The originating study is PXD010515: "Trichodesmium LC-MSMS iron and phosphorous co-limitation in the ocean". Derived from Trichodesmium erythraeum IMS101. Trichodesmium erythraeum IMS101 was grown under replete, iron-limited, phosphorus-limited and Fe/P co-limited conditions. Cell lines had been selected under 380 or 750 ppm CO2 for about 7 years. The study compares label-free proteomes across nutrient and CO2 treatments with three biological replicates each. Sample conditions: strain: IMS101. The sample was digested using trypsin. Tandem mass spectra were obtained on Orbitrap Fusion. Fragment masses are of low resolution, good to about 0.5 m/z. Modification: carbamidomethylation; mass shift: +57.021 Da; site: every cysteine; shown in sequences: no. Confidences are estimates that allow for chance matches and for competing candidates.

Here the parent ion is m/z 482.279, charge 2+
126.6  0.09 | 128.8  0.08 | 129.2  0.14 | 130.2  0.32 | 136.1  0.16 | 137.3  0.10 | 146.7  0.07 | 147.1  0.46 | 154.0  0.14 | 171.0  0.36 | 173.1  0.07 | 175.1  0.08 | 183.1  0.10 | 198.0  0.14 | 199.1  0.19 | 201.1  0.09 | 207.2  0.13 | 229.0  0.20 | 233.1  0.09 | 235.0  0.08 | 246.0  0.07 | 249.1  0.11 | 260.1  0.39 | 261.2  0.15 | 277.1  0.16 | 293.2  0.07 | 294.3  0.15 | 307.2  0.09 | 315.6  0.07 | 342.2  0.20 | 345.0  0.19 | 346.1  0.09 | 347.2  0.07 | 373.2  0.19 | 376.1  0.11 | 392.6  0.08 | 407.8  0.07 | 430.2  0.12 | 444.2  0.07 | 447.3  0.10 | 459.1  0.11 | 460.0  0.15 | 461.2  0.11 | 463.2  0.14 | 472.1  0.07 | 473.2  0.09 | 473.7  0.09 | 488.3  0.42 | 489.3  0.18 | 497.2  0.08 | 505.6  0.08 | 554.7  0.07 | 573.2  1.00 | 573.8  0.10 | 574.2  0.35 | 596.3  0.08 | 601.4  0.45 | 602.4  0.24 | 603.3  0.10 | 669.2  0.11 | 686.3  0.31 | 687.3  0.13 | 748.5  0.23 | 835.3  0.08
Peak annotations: y1-H2O = 129.2, y1 = 147.1, b2-H2O = 198.0, b2-NH3 = 199.1, y2 = 260.1, b3-H2O = 345.0, y3 = 373.2, b4-NH3 = 459.1, p-H2O++ = 473.2, y4 = 488.3, y4 13C = 489.3, b5-H2O = 573.2, y5 = 601.4, y5 13C = 602.4, b6-H2O = 686.3, y6 = 748.5, y7 = 835.3
What it could be:
  QSFLDILK | 99%
Modifications: none; Protein's organism: Trichodesmium erythraeum